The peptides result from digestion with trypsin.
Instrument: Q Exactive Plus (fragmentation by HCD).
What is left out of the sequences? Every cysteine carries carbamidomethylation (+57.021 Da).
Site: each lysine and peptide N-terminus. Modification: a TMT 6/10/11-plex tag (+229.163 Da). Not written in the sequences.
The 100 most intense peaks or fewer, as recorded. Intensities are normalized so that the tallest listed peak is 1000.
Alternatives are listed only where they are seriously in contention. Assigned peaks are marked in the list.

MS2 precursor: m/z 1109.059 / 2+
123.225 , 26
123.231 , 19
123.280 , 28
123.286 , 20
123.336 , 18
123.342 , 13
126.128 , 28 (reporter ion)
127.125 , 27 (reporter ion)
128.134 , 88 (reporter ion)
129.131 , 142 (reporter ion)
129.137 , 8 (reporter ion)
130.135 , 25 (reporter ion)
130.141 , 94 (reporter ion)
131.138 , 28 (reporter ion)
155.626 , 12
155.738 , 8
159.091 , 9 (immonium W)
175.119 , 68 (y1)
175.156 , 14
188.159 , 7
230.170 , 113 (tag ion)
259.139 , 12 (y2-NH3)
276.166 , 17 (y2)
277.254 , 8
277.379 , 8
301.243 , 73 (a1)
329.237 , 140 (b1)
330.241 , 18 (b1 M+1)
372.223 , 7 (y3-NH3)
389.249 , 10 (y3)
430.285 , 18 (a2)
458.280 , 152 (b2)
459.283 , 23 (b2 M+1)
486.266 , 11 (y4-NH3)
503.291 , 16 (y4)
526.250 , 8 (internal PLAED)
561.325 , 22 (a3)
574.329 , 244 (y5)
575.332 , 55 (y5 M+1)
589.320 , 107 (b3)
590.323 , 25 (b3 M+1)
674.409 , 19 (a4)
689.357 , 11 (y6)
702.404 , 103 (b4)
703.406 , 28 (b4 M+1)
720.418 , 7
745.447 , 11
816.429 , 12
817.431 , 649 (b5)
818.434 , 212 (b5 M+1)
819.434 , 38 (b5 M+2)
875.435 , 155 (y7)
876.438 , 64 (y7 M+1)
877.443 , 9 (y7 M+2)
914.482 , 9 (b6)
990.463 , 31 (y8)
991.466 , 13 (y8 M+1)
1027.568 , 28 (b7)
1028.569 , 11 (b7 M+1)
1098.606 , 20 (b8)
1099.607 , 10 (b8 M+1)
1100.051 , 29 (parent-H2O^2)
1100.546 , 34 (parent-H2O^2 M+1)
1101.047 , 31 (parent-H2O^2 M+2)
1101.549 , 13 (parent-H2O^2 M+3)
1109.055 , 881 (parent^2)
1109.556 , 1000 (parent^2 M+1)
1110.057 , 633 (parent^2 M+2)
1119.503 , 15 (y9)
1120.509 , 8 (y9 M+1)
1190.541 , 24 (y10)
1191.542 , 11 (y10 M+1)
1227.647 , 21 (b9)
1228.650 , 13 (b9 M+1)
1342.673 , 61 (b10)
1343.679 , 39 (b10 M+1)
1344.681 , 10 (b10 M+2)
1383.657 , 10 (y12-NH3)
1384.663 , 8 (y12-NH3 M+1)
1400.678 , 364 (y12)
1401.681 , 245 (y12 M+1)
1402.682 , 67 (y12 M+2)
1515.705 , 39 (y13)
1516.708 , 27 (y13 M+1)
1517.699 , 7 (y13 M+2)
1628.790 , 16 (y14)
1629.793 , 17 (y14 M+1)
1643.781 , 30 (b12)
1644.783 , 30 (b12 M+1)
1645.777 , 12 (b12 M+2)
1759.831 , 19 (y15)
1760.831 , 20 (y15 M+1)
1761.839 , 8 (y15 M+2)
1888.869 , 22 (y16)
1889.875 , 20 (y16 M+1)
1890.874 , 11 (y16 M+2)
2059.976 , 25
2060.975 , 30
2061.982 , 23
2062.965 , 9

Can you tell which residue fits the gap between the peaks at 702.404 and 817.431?
The gap comes to 115.027. The residue that fits is aspartate (D), residue mass 115.027.

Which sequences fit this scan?
VEMLDPLAEDWDANLTR, 0.99

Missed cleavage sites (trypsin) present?
No missed cleavages.

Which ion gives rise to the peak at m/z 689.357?
What appears at m/z 689.357 is y6, namely the last 6 residues (DANLTR), charge 1+.